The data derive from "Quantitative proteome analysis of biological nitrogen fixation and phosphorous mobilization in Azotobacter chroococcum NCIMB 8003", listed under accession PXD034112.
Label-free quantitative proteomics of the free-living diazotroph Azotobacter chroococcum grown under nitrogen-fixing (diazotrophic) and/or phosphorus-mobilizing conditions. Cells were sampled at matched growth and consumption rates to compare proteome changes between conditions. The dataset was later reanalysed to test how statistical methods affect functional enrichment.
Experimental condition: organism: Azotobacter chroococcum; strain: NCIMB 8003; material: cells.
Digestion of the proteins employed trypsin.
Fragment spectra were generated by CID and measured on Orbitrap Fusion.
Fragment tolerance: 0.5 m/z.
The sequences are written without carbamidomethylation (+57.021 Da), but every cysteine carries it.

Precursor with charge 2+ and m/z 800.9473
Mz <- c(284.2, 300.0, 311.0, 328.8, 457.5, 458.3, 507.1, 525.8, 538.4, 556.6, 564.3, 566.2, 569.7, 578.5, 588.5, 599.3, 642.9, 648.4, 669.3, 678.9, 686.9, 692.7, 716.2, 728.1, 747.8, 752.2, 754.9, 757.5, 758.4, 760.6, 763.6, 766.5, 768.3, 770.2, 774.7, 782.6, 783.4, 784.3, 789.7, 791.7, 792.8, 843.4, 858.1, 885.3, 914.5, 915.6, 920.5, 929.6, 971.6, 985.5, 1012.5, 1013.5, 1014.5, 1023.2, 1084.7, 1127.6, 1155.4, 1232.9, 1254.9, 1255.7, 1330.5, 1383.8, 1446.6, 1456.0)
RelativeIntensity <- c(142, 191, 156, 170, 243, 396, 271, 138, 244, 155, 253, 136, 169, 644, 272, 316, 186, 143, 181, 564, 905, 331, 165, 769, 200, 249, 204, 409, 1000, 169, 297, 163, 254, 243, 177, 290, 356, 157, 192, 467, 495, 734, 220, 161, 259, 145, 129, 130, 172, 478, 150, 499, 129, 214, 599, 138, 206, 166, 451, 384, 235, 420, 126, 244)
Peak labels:
578.5 → b12(2+)
588.5 → y6
599.3 → b6
728.1 → b15(2+) or b7
758.4 → y8
791.7 → precursor-H2O(2+)
792.8 → precursor-NH3(2+)
843.4 → b8
914.5 → b9
915.6 → b9 M+1
1013.5 → b10
1014.5 → b10 M+1
1084.7 → b11
1127.6 → a12
1155.4 → b12
1254.9 → b13
1255.7 → b13 M+1
1330.5 → y13
1383.8 → b14
Shortlist:
* GGRVTKEDAVAAVEAK | almost certain, 99%
Formula: C67H117N21O24
Theoretical neutral mass: 1599.8580 Da
Error: +13.7 ppm
Matched intensity: 43%
Bonds covered: 9 of 15
Residues the ladder does not order: G1-R3, V4-K6, E7-D8, A15-K16